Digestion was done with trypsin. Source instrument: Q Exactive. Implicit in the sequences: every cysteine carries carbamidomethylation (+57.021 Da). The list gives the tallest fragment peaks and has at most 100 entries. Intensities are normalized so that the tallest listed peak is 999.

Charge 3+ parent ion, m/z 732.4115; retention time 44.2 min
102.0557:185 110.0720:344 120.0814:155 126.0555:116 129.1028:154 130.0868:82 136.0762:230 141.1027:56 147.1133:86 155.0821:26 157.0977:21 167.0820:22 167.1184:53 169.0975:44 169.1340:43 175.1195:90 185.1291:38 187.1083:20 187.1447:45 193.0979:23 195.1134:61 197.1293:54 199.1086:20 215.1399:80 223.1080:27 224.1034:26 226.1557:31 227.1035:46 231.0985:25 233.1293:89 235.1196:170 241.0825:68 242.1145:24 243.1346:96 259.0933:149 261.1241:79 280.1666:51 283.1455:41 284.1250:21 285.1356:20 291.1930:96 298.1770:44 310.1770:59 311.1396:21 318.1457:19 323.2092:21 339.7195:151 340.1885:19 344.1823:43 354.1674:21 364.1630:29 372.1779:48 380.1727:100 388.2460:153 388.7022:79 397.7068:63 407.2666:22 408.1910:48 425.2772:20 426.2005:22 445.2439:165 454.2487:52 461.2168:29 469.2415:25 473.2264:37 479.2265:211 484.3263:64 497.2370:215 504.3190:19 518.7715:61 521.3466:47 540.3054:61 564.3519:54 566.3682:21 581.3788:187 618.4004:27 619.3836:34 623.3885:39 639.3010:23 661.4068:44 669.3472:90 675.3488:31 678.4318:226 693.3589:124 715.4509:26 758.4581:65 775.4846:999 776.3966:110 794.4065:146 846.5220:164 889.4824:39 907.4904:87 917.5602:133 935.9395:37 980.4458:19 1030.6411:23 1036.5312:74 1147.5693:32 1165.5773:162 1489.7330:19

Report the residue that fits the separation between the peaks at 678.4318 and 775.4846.
gap=97.0528; residue=proline (P); residue mass=97.0528

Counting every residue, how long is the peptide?
The peptide is 22 residues long.

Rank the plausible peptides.
1) PSGPSAPVTIEELAAPPPPVLR (confidence 99%)

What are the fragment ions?
102.0557 -> immonium E | 141.1027 -> internal AP-CO | 155.0821 -> internal GP | 157.0977 -> a2 | 167.0820 -> b2-H2O | 167.1184 -> internal PP-CO | 169.0975 -> internal AP | 169.1340 -> internal PV-CO | 175.1195 -> y1 | 185.1291 -> internal LA | 187.1447 -> internal TI-CO | 195.1134 -> internal PP | 197.1293 -> internal PV | 215.1399 -> internal TI | 224.1034 -> b3-H2O | 231.0985 -> internal EE-CO | 241.0825 -> internal EE-H2O | 242.1145 -> b3 | 243.1346 -> internal IE | 259.0933 -> internal EE | 280.1666 -> internal PVT-H2O | 291.1930 -> y5²⁺ | 298.1770 -> internal PVT | 339.7195 -> y6²⁺ | 344.1823 -> internal TIE | 354.1674 -> internal IEE-H2O | 372.1779 -> internal IEE | 388.2460 -> y7²⁺ | 407.2666 -> internal PPVL | 408.1910 -> b5-H2O | 426.2005 -> b5 | 469.2415 -> a6 | 473.2264 -> internal TIEE | 479.2265 -> b6-H2O | 484.3263 -> y4 | 497.2370 -> b6 | 504.3190 -> internal PPPVL | 540.3054 -> internal PVTIE | 564.3519 -> y5-NH3 | 581.3788 -> y5 | 661.4068 -> y6-NH3 | 669.3472 -> internal PVTIEE | 675.3488 -> b8-H2O | 678.4318 -> y6 | 693.3589 -> b8 | 758.4581 -> y7-NH3 | 775.4846 -> y7 | 776.3966 -> b9-H2O | 794.4065 -> b9 | 846.5220 -> y8 | 889.4824 -> b10-H2O | 907.4904 -> b10 | 917.5602 -> y9 | 1030.6411 -> y10 | 1036.5312 -> b11 | 1147.5693 -> b12-H2O | 1165.5773 -> b12

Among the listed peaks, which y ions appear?
y1, y4, y5, y6, y7, y8, y9 and y10.

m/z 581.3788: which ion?
The signal at m/z 581.3788 is annotated y5: the last 5 residues (PPVLR), charge 1+.

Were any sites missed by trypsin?
It has none.

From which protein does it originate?
Alpha-1-B glycoprotein (A1BG, F6VJR6), residues 195 to 216.